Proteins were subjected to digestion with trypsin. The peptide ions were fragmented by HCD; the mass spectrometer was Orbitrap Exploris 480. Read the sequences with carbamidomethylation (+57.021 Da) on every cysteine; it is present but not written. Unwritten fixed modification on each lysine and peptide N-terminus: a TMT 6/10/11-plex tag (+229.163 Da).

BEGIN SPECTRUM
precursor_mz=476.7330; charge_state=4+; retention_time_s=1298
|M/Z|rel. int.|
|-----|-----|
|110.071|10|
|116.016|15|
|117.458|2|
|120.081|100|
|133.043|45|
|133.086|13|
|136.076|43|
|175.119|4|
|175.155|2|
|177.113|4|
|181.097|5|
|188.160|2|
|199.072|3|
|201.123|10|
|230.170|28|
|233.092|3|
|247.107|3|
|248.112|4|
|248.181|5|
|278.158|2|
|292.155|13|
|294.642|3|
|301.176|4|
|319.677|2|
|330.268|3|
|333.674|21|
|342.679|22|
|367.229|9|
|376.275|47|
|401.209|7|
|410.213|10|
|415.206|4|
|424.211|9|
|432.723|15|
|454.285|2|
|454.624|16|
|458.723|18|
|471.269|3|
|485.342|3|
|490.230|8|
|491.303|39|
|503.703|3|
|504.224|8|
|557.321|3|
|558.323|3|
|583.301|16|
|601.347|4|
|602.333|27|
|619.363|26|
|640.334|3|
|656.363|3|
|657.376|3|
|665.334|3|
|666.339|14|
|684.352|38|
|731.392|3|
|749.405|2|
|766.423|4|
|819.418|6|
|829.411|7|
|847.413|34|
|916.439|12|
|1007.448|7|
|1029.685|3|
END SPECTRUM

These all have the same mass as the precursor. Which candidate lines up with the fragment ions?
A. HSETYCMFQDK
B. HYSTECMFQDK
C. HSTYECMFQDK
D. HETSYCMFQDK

HSETYCMFQDK, choice A. b and y ions that find a matching peak: 13 for A, 9 for B, 10 for C and 11 for D.

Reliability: very strong
Explained peaks:
- 110.071: immonium H
- 120.081: immonium F
- 133.043: immonium C(cam)
- 136.076: immonium Y
- 230.170: intact tag
- 292.155: b3++
- 301.176: y3-H2O++
- 333.674: b4-H2O++
- 342.679: b4++
- 367.229: b1
- 376.275: y1
- 415.206: b5-H2O++
- 424.211: b5++
- 491.303: y2
- 504.224: b6++
- 583.301: b3
- 601.347: y3-H2O
- 602.333: y3-NH3
- 619.363: y3
- 666.339: b4-H2O
- 684.352: b4
- 749.405: y4-NH3
- 766.423: y4
- 819.418: a5
- 829.411: b5-H2O
- 847.413: b5
- 1007.448: b6